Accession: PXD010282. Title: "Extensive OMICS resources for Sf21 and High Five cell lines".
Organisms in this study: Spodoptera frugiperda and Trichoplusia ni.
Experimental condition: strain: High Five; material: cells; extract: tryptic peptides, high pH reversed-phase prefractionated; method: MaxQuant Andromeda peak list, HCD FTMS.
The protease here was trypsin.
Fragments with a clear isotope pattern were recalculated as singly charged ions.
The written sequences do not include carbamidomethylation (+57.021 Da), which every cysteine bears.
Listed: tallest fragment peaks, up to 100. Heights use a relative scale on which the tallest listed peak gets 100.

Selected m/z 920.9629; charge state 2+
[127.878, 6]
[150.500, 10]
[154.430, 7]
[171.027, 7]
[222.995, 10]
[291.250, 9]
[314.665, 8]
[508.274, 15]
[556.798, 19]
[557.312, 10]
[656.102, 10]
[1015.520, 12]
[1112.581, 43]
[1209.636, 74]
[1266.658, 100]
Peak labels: 1015.520 (y(10)), 508.274 (y(10)++), 1112.581 (y(11) +P), 556.798 (y(11)++), 1209.636 (y(12) +P), 1266.658 (y(13) +G)
Proposed sequence: GSTDTLGPPPPTFQAGAAR
How sure: tentative
Measured neutral mass: 1839.911 Da